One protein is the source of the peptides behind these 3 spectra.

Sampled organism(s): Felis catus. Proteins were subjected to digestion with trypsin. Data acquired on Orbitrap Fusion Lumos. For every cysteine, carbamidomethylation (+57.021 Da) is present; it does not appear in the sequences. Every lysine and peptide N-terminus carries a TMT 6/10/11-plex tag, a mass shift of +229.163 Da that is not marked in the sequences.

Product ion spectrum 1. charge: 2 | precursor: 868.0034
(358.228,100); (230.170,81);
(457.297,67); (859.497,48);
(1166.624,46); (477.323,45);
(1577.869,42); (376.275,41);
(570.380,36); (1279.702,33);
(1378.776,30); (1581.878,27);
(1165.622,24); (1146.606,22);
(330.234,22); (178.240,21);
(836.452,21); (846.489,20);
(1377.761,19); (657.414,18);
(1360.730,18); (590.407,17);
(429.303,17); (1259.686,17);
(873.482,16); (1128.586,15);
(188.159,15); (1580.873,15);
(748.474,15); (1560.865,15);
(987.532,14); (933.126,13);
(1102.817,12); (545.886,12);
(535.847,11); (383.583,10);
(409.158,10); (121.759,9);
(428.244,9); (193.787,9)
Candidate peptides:
1. QVLSSENSALTK, probability 0.99
Peak identities: 358.228 -> b1; 230.170 -> cleaved tag; 457.297 -> b2; 859.497 -> precursor-17^2; 477.323 -> y2; 376.275 -> y1; 570.380 -> b3; 1165.622 -> y9; 330.234 -> a1; 657.414 -> b4; 590.407 -> y3; 429.303 -> a2; 873.482 -> b6; 748.474 -> y5; 987.532 -> b7

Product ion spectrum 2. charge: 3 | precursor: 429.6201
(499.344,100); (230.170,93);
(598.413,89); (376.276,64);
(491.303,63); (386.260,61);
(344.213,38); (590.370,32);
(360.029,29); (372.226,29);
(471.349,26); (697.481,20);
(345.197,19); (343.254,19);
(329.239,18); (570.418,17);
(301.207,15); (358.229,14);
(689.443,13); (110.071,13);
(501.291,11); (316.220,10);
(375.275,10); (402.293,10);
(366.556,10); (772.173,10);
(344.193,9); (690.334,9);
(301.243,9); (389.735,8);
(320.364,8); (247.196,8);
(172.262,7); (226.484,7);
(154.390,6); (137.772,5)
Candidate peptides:
1. VGLVVVDK, probability 0.99
Peak identities: 499.344 -> b3; 230.170 -> cleaved tag; 598.413 -> b4; 376.276 -> y1; 491.303 -> y2; 386.260 -> b2; 590.370 -> y3; 471.349 -> a3; 697.481 -> b5; 329.239 -> b1; 570.418 -> a4; 689.443 -> y4; 301.243 -> a1

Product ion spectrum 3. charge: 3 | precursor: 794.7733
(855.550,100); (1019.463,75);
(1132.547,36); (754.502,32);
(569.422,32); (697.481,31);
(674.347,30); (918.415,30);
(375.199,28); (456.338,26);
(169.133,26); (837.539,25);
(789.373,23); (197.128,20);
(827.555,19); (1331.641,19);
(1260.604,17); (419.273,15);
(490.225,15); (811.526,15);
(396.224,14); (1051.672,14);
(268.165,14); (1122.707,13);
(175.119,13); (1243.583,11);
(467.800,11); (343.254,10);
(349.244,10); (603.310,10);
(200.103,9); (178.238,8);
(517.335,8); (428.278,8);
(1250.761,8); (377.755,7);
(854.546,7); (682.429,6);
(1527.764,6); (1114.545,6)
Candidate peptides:
1. ILLQGTPVAQLTEDAIDAER, probability 0.99
Peak identities: 855.550 -> b6; 1019.463 -> y9; 1132.547 -> y10; 754.502 -> b5; 569.422 -> b3; 697.481 -> b4; 674.347 -> y6; 918.415 -> y8; 375.199 -> y3; 456.338 -> b2; 169.133 -> int(PV-28); 837.539 -> b6-18; 789.373 -> y7; 197.128 -> int(PV); 827.555 -> a6; 1331.641 -> y12; 1260.604 -> y11; 490.225 -> y4; 396.224 -> int(PVAQ); 1051.672 -> b8; 268.165 -> int(PVA); 1122.707 -> b9; 175.119 -> y1; 1243.583 -> y11-17; 343.254 -> b1; 603.310 -> y5; 200.103 -> int(AQ); 1250.761 -> b10; 1527.764 -> y14; 1114.545 -> y10-18

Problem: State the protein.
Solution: Complement C3 (C3, A0ABI8ASK7).